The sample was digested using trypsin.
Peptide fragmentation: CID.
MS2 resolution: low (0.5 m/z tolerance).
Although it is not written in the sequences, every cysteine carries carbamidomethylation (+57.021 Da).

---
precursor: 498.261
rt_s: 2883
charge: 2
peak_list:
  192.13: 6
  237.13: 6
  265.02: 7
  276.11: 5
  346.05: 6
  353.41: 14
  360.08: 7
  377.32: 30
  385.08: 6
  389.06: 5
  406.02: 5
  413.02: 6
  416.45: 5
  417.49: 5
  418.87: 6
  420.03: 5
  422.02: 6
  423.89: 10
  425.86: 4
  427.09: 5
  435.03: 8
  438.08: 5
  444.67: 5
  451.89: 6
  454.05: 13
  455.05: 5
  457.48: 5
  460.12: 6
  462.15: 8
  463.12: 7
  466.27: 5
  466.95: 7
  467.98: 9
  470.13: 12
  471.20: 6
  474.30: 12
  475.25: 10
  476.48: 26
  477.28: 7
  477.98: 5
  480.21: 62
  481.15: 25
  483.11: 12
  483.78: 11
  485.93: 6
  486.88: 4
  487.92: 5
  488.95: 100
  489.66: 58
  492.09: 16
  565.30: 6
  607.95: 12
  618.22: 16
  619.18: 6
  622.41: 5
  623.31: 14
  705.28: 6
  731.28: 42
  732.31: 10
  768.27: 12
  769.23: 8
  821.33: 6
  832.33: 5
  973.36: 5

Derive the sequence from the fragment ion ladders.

The precursor ion at m/z 498.261 carries charge 2+, so its neutral mass is 994.507 Da.

y ions read from the C-terminal end; the starting point is water plus a proton (19.018):
y2 276.11: +257.09 = a gap, perhaps A + W, or C(+57.02) + P, or E + K/Q, or R + T
y3 389.06: +112.95 = L/I
y5 618.22: +229.16 = a gap, perhaps D + N, or K/Q + T
y6 731.28: +113.06 = L/I
y7 832.33: +101.05 = T
Gap between the last y ion and the whole peptide (MH+): 163.18 = Y

b series | from N-terminus | start H+ (1.007):
b2 265.02: +264.01 = a gap, perhaps T + Y
b4 492.09: +227.07 = a gap, perhaps A + R, or K/Q + V, or L/I + N
b? 821.33: +329.24 = residues left unassigned
From the end of the b ladder to the whole peptide (MH+, less water): 156.17 = R

Between the cleavages of b 492.09 and y 618.22, by the precursor mass: 113.79 = N
Between the cleavages of b 492.09 and y 389.06, by the precursor mass: 115.37 = D
Between the cleavages of b 821.33 and y 276.11, by the precursor mass: 100.92 = T

We match the spectrum to YTINDITR, calculated mass 994.508 Da. The steps do not tell L from I, so the letters chosen there are not shown by the ladders.

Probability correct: 0.99
Matched peaks: a2 = 237.13, b2 = 265.02, y2 = 276.11, b3-H2O = 360.08, y3 = 389.06, prec-H2O++ = 488.95, b4 = 492.09, y5 = 618.22, y5 iso1 = 619.18, y6 = 731.28, y6 iso1 = 732.31, b7 = 821.33, y7 = 832.33